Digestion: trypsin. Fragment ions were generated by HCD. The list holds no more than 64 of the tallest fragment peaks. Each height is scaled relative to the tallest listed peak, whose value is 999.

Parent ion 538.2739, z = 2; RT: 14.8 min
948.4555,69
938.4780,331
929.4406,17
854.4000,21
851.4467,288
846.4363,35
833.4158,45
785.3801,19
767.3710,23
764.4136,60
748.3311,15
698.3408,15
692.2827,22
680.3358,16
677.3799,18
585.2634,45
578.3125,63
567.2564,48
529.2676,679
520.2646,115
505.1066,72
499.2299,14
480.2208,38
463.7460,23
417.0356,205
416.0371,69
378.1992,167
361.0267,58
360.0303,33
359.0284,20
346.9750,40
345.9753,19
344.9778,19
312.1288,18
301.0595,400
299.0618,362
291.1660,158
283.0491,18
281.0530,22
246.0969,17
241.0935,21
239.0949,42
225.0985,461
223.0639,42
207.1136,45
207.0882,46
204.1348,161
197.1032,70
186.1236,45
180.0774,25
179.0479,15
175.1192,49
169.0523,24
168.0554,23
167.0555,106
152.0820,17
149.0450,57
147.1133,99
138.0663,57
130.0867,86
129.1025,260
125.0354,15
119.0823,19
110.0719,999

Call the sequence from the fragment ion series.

The precursor sits at m/z 538.2739 with charge 2+, so the neutral mass is 1074.533 Da.

y ladder (C-terminus first), start = water + proton (19.018):
y1 147.1133: +128.0955 = K
y2 204.1348: +57.0215 = G
y3 291.1660: +87.0312 = S
y4 378.1992: +87.0332 = S
y6 578.3125: +200.1133 = a mass that would fit L/I + S, or T + V
y7 677.3799: +99.0674 = V
y8 764.4136: +87.0337 = S
y9 851.4467: +87.0331 = S
y10 938.4780: +87.0313 = S
What is left from the last y ion to MH+: 137.06 = H

b series | from N-terminus | start H+ (1.007):
b2 225.0985: +224.0912 = a mass that would fit H + S
b3 312.1288: +87.0303 = S
b 585.2634: +273.1346 = a mass that would fit C(+57.02) + L/I
b 698.3408: +113.0774 = L/I
b 785.3801: +87.0393 = S
b 929.4406: +144.0605 = a mass that would fit G + S
From the last b ion to the whole peptide (MH+, less water): 128.09 = K

Given the precursor mass, the b ion at 585.2634 and the y ion at 578.3125 break bonds that are 87.03 apart: S

The match is the peptide HSSSVSLSSGK. Its calculated mass is 1074.531 Da. Caveat: nothing in these steps tells L from I.

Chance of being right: 99%
Identified fragments:
y1	147.1133
y2	204.1348
y3	291.1660
y4	378.1992
y6	578.3125
y7	677.3799
y8	764.4136
y9	851.4467
y10	938.4780
b2	225.0985
b3	312.1288
b6	585.2634
b7	698.3408
b8	785.3801
b10	929.4406
y1-H2O	129.1025
y1-NH3	130.0867
y2-H2O	186.1236
b2-H2O	207.0882
b5-H2O	480.2208
b6-H2O	567.2564
b7-H2O	680.3358
b8-H2O	767.3710
b9-H2O	854.4000
a2	197.1032
parent-H2O^2	529.2676
immonium H	110.0719